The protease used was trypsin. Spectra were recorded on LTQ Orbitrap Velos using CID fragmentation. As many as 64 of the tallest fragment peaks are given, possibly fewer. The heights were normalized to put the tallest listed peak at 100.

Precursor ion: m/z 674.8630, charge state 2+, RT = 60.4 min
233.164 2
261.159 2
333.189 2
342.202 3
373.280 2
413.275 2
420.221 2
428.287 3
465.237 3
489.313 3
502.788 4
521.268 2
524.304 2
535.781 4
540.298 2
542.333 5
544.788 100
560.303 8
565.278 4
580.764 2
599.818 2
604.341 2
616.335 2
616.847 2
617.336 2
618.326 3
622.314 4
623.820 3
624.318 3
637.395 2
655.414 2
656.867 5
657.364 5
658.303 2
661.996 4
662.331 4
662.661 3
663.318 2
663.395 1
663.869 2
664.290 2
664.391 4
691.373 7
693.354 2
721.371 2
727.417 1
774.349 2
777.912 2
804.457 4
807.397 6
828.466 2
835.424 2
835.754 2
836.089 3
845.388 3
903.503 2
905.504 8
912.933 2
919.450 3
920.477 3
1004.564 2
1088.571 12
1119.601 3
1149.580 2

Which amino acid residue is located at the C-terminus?
Arginine (R).

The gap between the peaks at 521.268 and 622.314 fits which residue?
Gap of 101.046 observed, consistent with residue mass 101.048 for threonine (T).

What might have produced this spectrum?
- IFPAINATTSGTR - firm, 99%

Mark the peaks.
233.16 = a2, 261.16 = b2, 333.19 = y3, 420.22 = y4, 521.27 = y5, 535.78 = y11-H2O 2+, 542.33 = b5, 544.79 = y11 2+, 618.33 = y12 2+, 622.31 = y6, 693.35 = y7, 727.42 = b7, 807.40 = y8, 828.47 = b8, 920.48 = y9, 1088.57 = y11

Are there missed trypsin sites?
No missed cleavages.

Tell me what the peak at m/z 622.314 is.
That's y6 at m/z 622.314, in other words the last 6 residues (TTSGTR), charge 1+.

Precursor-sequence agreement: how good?
With a calculated m/z of 674.8646, the error comes to -2.4 ppm.

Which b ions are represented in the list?
b2, b5, b7 and b8.